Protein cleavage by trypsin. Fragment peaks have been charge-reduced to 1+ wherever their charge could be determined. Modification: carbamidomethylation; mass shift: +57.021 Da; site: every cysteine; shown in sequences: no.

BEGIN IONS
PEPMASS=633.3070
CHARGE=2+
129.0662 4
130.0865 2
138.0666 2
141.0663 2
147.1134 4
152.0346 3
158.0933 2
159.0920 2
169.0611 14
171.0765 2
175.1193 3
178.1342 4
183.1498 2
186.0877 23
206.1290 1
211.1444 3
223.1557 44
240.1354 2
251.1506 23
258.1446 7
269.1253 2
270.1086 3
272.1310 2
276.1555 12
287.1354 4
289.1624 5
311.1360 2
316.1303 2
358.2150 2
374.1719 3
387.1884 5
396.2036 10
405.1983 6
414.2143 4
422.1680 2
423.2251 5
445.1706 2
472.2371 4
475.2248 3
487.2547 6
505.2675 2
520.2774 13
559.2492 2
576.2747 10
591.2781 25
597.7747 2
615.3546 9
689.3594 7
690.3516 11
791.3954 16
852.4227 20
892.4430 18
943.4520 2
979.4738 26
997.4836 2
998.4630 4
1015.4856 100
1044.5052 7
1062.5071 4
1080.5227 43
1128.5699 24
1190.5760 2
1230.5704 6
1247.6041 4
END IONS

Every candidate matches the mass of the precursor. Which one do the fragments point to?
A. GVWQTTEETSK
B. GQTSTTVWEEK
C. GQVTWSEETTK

B, sequence GQTSTTVWEEK. Number of matched b and y ions: 1 for A, 13 for B and 3 for C.

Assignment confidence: 99%
Labelled peaks:
- y9, 1080.52
- y8, 979.47
- y4, 591.28
- b2, 186.09
- y7, 892.44
- y6, 791.40
- b2-17, 169.06
- y2, 276.16
- y5, 690.35
- y6^2, 396.20
- y2-18, 258.14
- y3, 405.20
- y3-18, 387.19
- b3, 287.14
- y9-18, 1062.51
- y1, 147.11
- b4, 374.17
- b3-17, 270.11
- int WE, 316.13
- int WEE, 445.17
- y10-18, 1190.58
- b3-18, 269.13
- a2, 158.09
- imm. W, 159.09
- y1-17, 130.09